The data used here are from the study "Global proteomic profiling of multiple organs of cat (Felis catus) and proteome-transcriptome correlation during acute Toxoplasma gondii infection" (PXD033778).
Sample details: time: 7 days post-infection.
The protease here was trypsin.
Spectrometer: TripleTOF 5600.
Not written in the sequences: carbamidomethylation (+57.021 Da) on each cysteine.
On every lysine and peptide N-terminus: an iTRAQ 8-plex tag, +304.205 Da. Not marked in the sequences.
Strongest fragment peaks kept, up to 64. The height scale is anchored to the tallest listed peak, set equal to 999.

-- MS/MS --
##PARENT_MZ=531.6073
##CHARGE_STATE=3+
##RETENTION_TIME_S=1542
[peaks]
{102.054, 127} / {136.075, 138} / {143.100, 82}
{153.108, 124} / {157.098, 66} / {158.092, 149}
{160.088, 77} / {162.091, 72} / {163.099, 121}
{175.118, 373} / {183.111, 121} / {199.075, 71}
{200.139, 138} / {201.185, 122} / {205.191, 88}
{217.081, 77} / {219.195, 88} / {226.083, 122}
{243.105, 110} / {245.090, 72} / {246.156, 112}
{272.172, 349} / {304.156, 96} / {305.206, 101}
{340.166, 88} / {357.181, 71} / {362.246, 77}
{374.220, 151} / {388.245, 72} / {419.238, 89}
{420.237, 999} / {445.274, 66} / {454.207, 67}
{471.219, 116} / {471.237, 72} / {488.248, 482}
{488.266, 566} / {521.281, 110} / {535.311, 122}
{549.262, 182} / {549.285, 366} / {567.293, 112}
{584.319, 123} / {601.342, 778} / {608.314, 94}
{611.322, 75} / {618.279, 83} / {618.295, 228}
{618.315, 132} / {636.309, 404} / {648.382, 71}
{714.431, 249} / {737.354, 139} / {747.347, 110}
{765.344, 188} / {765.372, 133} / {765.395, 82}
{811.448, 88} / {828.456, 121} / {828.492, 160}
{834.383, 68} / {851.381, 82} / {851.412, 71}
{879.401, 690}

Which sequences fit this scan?
1) DESENLLNQAR - 0.99

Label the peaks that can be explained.
102.054 -> imm E, 158.092 -> y1-NH3, 175.118 -> y1, 217.081 -> int ES, 246.156 -> y2, 374.220 -> y3, 420.237 -> b1, 471.237 -> y4-NH3, 488.266 -> y4, 521.281 -> a2, 549.285 -> b2, 584.319 -> y5-NH3, 601.342 -> y5, 608.314 -> a3, 618.295 -> b3-H2O, 636.309 -> b3, 714.431 -> y6, 747.347 -> b4-H2O, 765.344 -> b4, 811.448 -> y7-NH3, 828.456 -> y7, 879.401 -> b5

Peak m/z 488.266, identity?
The peak at m/z 488.266 belongs to y4, i.e. the last 4 residues (NQAR), charge 1+.

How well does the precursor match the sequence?
Expected m/z 531.6109; deviation -6.8 ppm.

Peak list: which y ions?
y1, y2, y3, y4, y5, y6 and y7.

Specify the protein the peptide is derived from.
Laminin subunit alpha 4 (LAMA4, A0ABI7VX17), residues 749 to 759.